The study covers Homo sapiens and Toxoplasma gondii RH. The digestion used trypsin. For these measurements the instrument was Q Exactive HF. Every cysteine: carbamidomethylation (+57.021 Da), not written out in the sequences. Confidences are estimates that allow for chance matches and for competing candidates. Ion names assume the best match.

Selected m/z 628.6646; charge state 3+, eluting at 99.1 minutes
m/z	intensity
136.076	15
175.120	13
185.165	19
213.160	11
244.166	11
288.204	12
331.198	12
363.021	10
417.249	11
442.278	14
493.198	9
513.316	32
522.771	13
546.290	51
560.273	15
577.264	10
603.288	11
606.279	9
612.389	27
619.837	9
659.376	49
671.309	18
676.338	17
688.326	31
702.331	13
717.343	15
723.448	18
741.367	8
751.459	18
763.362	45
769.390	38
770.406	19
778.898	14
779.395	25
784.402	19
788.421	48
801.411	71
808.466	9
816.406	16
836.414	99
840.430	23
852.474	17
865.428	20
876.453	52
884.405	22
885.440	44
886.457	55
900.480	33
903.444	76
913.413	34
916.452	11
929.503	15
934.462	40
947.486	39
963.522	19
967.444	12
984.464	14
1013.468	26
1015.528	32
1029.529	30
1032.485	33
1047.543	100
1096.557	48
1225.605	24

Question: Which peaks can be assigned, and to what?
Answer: {"175.120": "y1", "185.165": "a2", "213.160": "b2", "288.204": "y2", "417.249": "y3", "546.290": "y4", "659.376": "y5", "723.448": "a7", "751.459": "b7", "770.406": "y6-H2O", "778.898": "y13^2+", "779.395": "y13^2+ iso1", "788.421": "y6", "836.414": "y14^2+", "885.440": "y7-H2O", "903.444": "y7", "963.522": "b9-H2O", "1032.485": "y8", "1096.557": "b10", "1225.605": "b11"}

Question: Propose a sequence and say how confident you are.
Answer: LVDRPGLTEDEIEEIR
Match probability: 0.99

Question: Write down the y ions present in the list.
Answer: y1, y2, y3, y4, y5, y6, y7, y8, y13 and y14.

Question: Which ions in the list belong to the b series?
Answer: b2, b7, b10 and b11.